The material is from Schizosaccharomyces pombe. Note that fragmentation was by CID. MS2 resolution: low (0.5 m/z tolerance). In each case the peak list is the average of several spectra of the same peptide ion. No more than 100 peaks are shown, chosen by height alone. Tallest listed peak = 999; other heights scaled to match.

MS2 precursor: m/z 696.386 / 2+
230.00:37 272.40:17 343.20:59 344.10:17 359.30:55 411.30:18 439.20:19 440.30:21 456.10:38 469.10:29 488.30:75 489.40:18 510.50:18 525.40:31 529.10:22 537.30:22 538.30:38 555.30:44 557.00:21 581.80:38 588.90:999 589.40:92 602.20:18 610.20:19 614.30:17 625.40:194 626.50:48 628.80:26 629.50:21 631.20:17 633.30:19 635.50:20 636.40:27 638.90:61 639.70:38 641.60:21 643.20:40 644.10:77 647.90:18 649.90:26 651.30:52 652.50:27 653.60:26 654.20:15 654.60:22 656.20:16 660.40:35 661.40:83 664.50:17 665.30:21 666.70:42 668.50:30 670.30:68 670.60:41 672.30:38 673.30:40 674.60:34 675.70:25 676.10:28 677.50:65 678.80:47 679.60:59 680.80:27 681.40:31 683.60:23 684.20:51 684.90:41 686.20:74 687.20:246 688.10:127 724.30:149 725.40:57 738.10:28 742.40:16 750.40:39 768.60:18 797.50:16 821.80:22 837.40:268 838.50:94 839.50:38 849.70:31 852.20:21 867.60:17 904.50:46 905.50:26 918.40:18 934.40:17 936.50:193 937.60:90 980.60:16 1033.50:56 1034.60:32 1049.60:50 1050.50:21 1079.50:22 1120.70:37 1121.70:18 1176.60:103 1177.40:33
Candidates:
1. DNLLVIVHESPR [firm]
Mods: none | Calculated monoisotopic mass: 1390.7569 Da | Intensity explained: 38% | Protein's organism: Schizosaccharomyces pombe | Order not fixed by the main ion series: D1-N2, P11-R12
Annotation:
y3 359.30
y4 488.30
y5 625.40
y6 724.30
y7 837.40
y8 936.50
y9 1049.60
b2 230.00
b3 343.20
b5 555.30
b6 668.50
b8 904.50
b9 1033.50
b10 1120.70
b5-18 537.30
b5-17 538.30
b6-17 651.30
b7-17 750.40
p-18(2+) 687.20
y4 isotope 489.40
y5 isotope 626.50
y6 isotope 725.40
y7 isotope 838.50
b8 isotope 905.50
y8 isotope 937.60
b9 isotope 1034.60
y9 isotope 1050.50
b10 isotope 1121.70